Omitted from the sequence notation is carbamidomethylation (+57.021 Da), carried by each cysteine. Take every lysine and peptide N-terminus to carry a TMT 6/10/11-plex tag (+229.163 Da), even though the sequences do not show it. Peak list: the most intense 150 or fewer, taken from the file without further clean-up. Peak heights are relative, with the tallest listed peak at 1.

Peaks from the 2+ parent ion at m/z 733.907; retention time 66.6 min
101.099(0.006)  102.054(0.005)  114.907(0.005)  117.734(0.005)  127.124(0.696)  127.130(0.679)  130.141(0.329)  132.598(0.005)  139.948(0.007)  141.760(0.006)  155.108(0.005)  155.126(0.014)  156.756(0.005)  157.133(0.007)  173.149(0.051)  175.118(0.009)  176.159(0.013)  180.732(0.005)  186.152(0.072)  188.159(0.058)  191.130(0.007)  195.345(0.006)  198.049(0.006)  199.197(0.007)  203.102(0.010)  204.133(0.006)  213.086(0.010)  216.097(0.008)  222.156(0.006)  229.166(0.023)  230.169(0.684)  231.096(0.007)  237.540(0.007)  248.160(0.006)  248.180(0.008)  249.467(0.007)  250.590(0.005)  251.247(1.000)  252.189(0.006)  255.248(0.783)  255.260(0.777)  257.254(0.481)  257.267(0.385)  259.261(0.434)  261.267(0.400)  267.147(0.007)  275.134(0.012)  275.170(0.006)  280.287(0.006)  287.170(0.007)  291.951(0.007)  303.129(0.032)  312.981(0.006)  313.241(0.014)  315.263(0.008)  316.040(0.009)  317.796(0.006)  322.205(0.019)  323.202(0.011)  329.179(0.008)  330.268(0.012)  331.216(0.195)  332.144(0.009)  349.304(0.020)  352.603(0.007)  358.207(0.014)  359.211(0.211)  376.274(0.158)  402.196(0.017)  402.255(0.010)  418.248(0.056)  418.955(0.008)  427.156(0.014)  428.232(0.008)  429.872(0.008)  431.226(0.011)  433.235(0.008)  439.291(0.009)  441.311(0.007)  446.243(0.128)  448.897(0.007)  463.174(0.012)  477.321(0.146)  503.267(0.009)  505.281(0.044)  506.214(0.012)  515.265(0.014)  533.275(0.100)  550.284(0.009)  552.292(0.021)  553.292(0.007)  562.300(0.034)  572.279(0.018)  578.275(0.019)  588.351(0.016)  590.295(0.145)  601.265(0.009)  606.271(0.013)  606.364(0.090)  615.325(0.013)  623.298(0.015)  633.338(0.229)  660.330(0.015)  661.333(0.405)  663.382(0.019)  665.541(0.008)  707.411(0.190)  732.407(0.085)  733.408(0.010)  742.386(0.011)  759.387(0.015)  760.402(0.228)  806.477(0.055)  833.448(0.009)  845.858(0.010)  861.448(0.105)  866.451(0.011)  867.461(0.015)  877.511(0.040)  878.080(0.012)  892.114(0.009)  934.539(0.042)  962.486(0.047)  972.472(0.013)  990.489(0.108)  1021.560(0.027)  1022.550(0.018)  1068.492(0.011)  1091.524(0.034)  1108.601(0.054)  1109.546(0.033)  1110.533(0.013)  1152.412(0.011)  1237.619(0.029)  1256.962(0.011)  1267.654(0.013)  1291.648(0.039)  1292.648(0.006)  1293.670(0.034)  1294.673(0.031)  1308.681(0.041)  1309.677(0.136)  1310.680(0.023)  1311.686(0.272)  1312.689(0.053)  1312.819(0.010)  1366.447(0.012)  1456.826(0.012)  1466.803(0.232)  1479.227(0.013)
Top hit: ESSGAVTETK, near certain
Chemical formula: C56[13C]8H109N13[15N]2O23
Intensity explained: 48%
Bonds covered: 9 of 9
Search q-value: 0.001
Precursor neutral mass: 1465.799 Da
Order not shown by the fragments: none
Annotation:
m/z 127.12: reporter ion
m/z 230.17: intact tag
m/z 127.13: reporter ion
m/z 661.33: b5
m/z 130.14: reporter ion
m/z 1466.80: precursor
m/z 633.34: a5
m/z 760.40: b6
m/z 359.21: b1
m/z 331.22: a1
m/z 707.41: y4
m/z 376.27: y1
m/z 477.32: y2
m/z 590.30: b4
m/z 446.24: b2
m/z 990.49: b8
m/z 861.45: b7
m/z 533.28: b3
m/z 606.36: y3
m/z 732.41: a6
m/z 418.25: a2
m/z 806.48: y5
m/z 1108.60: y9
m/z 505.28: a3
m/z 934.54: y7
m/z 877.51: y6
m/z 562.30: a4
m/z 303.13: int(SSGA)
m/z 1021.56: y8
m/z 572.28: b4-H2O
m/z 588.35: y3-H2O
m/z 515.27: b3-H2O
m/z 972.47: b8-H2O
m/z 742.39: b6-H2O
m/z 733.41: a6 13C
m/z 833.45: a7
m/z 332.14: int(TET)
m/z 329.18: int(GAVT)
m/z 428.23: b2-H2O
m/z 216.10: int(SGA)
m/z 102.05: Imm-E

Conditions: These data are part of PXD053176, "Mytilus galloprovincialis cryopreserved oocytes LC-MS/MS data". The biological source of the sample is Mytilus galloprovincialis. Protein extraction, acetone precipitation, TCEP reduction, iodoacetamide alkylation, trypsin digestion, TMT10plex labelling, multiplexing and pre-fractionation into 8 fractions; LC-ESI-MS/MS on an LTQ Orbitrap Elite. The sample: material: oocytes; multiplexed conditions: seawater control, DMSO 1.5 M, ethylene glycol 1.5 M, each cryoprotectant with flash freezing or monitored slow freezing; fraction: 1. Proteins were proteolysed with trypsin. Spectra were acquired on LTQ Orbitrap Elite.